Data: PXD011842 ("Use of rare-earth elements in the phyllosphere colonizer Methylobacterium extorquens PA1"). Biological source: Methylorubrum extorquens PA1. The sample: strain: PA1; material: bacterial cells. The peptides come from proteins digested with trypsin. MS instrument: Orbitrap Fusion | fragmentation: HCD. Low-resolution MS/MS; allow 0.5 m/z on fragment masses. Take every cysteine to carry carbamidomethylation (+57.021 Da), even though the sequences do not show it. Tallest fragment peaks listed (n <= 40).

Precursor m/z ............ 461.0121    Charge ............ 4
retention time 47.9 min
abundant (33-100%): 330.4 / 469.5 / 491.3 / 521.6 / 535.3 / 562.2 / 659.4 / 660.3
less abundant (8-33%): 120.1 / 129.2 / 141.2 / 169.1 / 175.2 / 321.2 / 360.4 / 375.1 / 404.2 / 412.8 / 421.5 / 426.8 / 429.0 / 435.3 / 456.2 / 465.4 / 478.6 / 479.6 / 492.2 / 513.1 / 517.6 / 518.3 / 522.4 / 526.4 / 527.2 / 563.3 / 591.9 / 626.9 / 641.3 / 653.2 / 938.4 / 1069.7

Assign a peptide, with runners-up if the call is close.
DKRLENLSLLPASQTR
Reliability: confident

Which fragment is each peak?
175.2 → y1
330.4 → y6++
404.2 → y3
435.3 → b7++
491.3 → y4
526.4 → b9-H2O++
535.3 → b9++
562.2 → y5
563.3 → y5 isotope
641.3 → y6-H2O
659.4 → y6
660.3 → y6 isotope
1069.7 → b9

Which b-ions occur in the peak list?
b7 and b9.

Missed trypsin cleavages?
2, located after K2 and R3.

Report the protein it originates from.
Septum site-determining protein MinD (minD, A0A1S1P9K6), residues 77 to 92.